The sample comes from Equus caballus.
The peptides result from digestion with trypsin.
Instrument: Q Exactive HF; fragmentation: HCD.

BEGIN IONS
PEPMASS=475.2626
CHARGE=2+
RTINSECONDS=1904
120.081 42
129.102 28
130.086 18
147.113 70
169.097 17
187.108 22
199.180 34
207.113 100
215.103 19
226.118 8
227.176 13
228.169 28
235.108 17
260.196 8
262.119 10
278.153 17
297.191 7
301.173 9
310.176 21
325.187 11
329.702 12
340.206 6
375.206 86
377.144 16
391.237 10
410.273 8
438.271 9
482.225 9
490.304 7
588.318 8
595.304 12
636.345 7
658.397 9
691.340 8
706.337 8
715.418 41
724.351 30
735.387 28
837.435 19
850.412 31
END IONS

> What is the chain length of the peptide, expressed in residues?
The peptide has 9 residues.

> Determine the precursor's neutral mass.
M = (m/z − 1.00728) × 2 = 948.511 Da.

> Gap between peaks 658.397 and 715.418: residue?
They sit 57.021 apart, and that matches glycine (G) (residue mass 57.021).

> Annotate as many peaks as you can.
{"a2": 207.113, "y1": 147.113, "imm F": 120.081, "y7": 715.418, "y1-H2O": 129.102, "y1-NH3": 130.086, "b2": 235.108, "y2": 278.153, "y6++": 329.702, "internal-GPAV": 325.187, "y3": 391.237, "y6": 658.397, "internal-GPA": 226.118, "y4": 490.304}

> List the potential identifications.
* SFGPAVIMK - 0.99
Likely interfering peptide: VDFNVPMK, 2+, precursor 475.24. Ions: b2 215.103, y3 375.206, y5 588.318, y6 735.387, y7 850.412